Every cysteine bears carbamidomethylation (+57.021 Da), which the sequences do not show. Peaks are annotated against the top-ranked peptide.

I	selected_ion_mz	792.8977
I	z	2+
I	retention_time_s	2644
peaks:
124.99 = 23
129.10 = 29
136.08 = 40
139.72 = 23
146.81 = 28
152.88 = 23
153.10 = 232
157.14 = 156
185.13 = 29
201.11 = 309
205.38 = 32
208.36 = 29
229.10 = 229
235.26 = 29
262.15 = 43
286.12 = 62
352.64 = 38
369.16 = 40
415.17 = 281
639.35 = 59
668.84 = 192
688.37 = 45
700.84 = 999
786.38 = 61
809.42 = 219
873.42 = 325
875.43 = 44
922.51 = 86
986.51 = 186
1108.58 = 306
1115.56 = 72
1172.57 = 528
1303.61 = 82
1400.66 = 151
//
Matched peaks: 262.15: y2 +SR; 639.35: y5 +YTL; 786.38: y6 +M[Oxidation]; 873.42: y7 +S; 986.51: y8 +L; 1115.56: y9 +E; 1172.57: y10 +G; 1303.61: y11 +M; 1400.66: y12 +P; 700.84: y12^2; 185.13: b2 +AI; 809.42: y7-CH4SO; 922.51: y8-CH4SO; 1108.58: y10-CH4SO; 668.84: y12-CH4SO^2; 157.14: a2; 201.11: int. PM-CO; 229.10: int. PM; 286.12: int. PMG; 415.17: int. PMGE; 136.08: imm. Y
Ranked matches: {"AIPMGELSM[Oxidation]YTLSR": "99%"}
Bond coverage: 9 of 13
From protein: Voltage-dependent calcium channel gamma-4 subunit (CACNG4, Q9UBN1)
Position in protein: 268-281
Stretches of unproven order: A1-I2, Y10-L12, S13-R14

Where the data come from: Sample organism: Homo sapiens. Fragmented using HCD.